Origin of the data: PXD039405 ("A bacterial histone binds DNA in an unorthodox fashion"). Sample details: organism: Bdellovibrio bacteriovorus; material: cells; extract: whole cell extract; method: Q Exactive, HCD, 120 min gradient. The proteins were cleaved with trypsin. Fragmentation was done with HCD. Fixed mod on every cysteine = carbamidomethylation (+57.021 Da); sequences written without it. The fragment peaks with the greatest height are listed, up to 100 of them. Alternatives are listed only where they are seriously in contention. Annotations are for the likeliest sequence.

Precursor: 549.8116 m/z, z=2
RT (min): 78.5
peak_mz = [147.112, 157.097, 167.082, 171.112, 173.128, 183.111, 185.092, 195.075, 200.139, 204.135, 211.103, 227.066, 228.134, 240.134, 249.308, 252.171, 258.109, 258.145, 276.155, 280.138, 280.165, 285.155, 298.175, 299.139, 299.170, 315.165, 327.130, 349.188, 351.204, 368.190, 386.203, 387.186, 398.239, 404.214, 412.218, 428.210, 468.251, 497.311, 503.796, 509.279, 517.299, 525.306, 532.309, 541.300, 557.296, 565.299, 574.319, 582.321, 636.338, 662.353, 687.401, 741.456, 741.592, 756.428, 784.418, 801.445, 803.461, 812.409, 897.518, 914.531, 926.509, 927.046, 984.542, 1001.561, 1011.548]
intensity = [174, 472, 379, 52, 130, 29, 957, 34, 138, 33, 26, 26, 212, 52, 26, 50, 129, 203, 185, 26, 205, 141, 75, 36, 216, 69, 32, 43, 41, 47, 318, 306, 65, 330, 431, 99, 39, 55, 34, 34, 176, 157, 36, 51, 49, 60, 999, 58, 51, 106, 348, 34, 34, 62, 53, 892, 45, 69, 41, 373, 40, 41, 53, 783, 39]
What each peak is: [(147.11, "y1"), (276.16, "y2"), (404.21, "y3"), (517.30, "y4"), (574.32, "y5"), (687.40, "y6"), (801.45, "y7"), (914.53, "y8"), (1001.56, "y9"), (185.09, "b2"), (298.18, "b3"), (412.22, "b4"), (525.31, "b5"), (582.32, "b6"), (258.15, "y2-18"), (386.20, "y3-18"), (387.19, "y3-17"), (557.30, "y5-17"), (784.42, "y7-17"), (984.54, "y9-17"), (167.08, "b2-18"), (280.17, "b3-18"), (565.30, "b6-17"), (157.10, "a2"), (497.31, "a5"), (541.30, "prec-17^2"), (171.11, "int IG"), (200.14, "int IN-28"), (228.13, "int IN"), (258.11, "int QE"), (285.16, "int NIG"), (299.17, "int GIQ"), (315.17, "int SIN"), (398.24, "int INIG"), (428.21, "int GIQE")]
Best match: PSINIGIQEK
ID confidence: 0.99
Modified residues: none; Molecular formula: C48H83N13O16; Calculated monoisotopic mass: 1097.6081 Da; Matched intensity: 87%; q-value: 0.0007; Precursor neutral mass: 1097.609 Da; Residues whose order the peaks leave open: none